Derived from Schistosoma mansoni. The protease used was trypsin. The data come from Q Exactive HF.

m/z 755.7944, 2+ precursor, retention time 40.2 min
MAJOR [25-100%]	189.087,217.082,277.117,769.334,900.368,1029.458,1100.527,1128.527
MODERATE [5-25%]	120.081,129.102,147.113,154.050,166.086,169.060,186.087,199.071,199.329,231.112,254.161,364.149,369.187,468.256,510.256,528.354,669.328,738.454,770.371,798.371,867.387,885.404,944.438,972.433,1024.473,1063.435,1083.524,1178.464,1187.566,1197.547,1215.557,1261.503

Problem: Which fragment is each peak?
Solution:
  147.113 y1
  510.256 y4
  769.334 y7
  900.368 y8
  1063.435 y9
  1178.464 y10
  186.087 b2
  129.102 y1-H2O
  1261.503 y11-CH4SO
  169.060 b2-NH3
  364.149 SFE internal
  120.081 imm. F

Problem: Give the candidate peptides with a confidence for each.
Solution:
- GQM[Oxidation]DYMGSDSFEK (0.99)
Likely also present: RPDVSNESSGVSEF, 2+, precursor 755.34. Ions: y1 166.086, b2 254.161, b3 369.187, b4 468.256, b6 669.328, b7 798.371, b8 885.404, b9 972.433, b10 1029.458, b11 1128.527, b12 1215.557